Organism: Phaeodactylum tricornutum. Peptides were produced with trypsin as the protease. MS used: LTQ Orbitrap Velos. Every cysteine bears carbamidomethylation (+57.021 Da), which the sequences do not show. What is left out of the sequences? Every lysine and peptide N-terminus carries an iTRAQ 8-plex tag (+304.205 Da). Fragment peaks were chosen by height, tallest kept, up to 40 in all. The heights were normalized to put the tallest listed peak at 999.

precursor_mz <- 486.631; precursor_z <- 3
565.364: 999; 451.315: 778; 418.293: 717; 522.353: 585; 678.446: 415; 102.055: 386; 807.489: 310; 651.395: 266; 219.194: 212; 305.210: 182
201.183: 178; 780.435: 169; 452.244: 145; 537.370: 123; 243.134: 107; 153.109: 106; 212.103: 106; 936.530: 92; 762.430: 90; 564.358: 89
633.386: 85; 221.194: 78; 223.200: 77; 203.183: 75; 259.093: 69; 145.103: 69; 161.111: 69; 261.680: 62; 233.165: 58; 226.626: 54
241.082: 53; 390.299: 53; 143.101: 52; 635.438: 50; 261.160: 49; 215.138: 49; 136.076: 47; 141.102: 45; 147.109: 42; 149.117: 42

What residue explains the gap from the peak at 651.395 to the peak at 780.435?
It works out to 129.040, which fits glutamate (E) (residue mass 129.043).

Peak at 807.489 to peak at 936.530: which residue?
Measured gap 129.041 versus residue mass 129.043: a match to glutamine (Q) with deamidation.

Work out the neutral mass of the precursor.
Multiplying (m/z − 1.00728) by 3 gives a neutral mass of 1456.871 Da.

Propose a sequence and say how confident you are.
LFLEQ(deam)AK - 99%

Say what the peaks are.
451.315 -> y_1; 522.353 -> y_2; 261.680 -> y_2^2+; 651.395 -> y_3; 780.435 -> y_4; 418.293 -> b_1; 565.364 -> b_2; 678.446 -> b_3; 807.489 -> b_4; 936.530 -> b_5; 633.386 -> y_3-18; 762.430 -> y_4-18; 390.299 -> a_1; 537.370 -> a_2; 215.138 -> LE-28 internal; 233.165 -> FL-28 internal; 241.082 -> EQ(deam)-18 internal; 243.134 -> LE internal; 259.093 -> EQ(deam) internal; 261.160 -> FL internal; 102.055 -> E immonium; 305.210 -> whole tag